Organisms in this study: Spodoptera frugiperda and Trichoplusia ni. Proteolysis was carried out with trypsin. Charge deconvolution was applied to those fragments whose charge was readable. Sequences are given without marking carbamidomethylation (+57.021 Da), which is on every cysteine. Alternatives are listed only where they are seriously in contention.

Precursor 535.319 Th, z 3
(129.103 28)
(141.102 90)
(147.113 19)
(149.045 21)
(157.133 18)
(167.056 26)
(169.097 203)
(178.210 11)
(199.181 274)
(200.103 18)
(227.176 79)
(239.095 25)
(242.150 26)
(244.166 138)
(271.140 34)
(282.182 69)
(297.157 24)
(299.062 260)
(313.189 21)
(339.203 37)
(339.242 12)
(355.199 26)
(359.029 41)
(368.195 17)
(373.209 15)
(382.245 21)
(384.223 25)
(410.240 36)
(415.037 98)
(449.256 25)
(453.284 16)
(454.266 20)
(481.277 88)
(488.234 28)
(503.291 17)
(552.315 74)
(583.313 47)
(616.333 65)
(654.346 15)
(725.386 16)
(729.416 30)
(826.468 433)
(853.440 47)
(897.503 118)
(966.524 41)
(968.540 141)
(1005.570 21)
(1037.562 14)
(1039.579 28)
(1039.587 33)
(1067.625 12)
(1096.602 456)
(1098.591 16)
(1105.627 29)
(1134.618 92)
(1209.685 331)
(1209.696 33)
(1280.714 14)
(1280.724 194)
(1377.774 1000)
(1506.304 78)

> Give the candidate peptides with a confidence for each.
LIPAIGAAAPIKDEPK
Confidence: 99%

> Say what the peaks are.
y1-H2O (129.10), internal PA-CO (141.10), y1 (147.11), internal PA (169.10), a2 (199.18), internal GAA (200.10), b2 (227.18), internal AIG (242.15), y2 (244.17), internal GAAA (271.14), internal IPA (282.18), internal AIGA (313.19), internal PAIG (339.20), internal PIK (339.24), y3-H2O (355.20), y3 (373.21), internal PAIGA (410.24), y8^2+ (449.26), internal PIKD (454.27), internal PAIGAA (481.28), y4 (488.23), internal PIKDE (583.31), y5 (616.33), y6 (729.42), y7 (826.47), y8 (897.50), y9 (968.54), y10 (1039.58), y11 (1096.60), y12 (1209.69), y13 (1280.72), y14 (1377.77)

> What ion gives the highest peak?
The annotation at m/z 1377.774 is y14, which stands for the last 14 residues (PAIGAAAPIKDEPK), charge 1+.